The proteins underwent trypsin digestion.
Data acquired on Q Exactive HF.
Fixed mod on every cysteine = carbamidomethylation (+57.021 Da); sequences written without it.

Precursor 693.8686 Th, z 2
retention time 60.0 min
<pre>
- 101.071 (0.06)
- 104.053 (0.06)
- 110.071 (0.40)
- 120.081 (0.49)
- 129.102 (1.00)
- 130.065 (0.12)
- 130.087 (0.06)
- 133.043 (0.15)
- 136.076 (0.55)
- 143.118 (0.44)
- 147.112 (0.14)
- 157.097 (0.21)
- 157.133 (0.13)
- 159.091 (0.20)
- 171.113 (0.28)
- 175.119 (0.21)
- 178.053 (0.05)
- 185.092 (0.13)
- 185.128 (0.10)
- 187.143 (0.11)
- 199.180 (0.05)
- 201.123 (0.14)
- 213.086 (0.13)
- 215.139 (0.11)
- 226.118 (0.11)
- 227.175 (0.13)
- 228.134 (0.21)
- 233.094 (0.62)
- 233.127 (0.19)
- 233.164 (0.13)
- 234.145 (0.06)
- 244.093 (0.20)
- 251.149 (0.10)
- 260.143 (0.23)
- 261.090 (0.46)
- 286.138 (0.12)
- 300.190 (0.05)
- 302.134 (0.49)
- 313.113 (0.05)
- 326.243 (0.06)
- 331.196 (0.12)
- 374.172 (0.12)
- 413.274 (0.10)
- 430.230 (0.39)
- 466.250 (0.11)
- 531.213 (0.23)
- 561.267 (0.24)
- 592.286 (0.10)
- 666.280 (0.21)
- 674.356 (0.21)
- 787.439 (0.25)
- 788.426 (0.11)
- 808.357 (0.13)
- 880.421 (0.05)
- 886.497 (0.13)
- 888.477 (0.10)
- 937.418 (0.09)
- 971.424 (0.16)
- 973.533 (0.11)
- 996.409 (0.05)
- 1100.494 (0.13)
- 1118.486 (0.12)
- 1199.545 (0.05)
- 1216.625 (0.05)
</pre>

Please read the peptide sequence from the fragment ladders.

Given a precursor m/z of 693.8686 and a charge of 2+, the neutral mass equals 1385.723 Da.

From a start of water plus a proton (19.018), the y ions read from the C-terminal end:
y? 302.134: +283.116 = a gap that could be P + W
y? 430.230: +128.096 = K
y? 561.267: +131.037 = M
y? 674.356: +113.089 = L/I
y? 787.439: +113.083 = L/I
y? 886.497: +99.058 = V
y? 973.533: +87.036 = S
y? 1216.625: +243.092 = a gap that could be D + Q, or E + N, or G + W
From: last y ion; to: whole peptide (MH+); difference: 170.10 = a gap that could be A + V, or G + L/I

b-ion ladder, read starting at the N-terminus, from a single proton (1.007):
b2 171.113: +170.106 = a gap that could be A + V, or G + L/I
b3 286.138: +115.025 = D

Given the precursor mass, the b ion at 286.138 and the y ion at 973.533 break bonds that are 128.07 apart: Q

These singly charged ions give only part of the sequence: <170.106>DQSVLLMK<283.116>. L is written for L/I.

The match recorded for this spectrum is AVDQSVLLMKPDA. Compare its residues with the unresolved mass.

170.106 Da is AV, whose residues add up to 170.106.
283.116 Da is PDA, whose residues add up to 283.117.
Peptide mass: 1385.722 Da (calculated).

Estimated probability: 99%
Peaks accounted for: 101.07 is Q immonium, 104.05 is M immonium, 143.12 is a(2), 171.11 is b(2), 286.14 is b(3), 300.19 is int(SVL), 302.13 is y(3), 326.24 is int(VLL), 413.27 is int(SVLL), 430.23 is y(4), 561.27 is y(5), 674.36 is y(6), 787.44 is y(7), 886.50 is y(8), 973.53 is y(9), 1216.63 is y(11)